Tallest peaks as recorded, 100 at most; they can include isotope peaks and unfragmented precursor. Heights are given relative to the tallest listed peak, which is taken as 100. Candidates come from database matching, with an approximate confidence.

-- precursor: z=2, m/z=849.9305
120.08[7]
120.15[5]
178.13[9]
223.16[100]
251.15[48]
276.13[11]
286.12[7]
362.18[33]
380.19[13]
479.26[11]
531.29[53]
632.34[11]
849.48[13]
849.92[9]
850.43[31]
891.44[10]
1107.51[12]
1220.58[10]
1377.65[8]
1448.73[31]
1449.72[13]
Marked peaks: 531.29 y(4) | 632.34 y(5) | 891.44 y(7) | 1107.51 y(9) | 1220.58 y(10) | 1448.73 y(12) | 251.15 b(2) | 380.19 b(3) | 479.26 b(4) | 362.18 b(3)-18 | 223.16 a(2)
Candidate peptides:
- HIEVLSEMQTPTWK	99%
Mods: none | Monoisotopic mass: 1697.8447 Da | Bond coverage: 7 of 13 | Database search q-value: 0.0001 | Measured neutral mass: 1697.846 Da

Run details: Species listed for the study: Spodoptera frugiperda and Trichoplusia ni. The sample: strain: High Five; material: cells; extract: tryptic peptides, high pH reversed-phase prefractionated; method: MaxQuant Andromeda peak list, HCD FTMS. Peptides were produced with trypsin as the protease. The software merged each recognised isotope cluster into one peak at charge 1.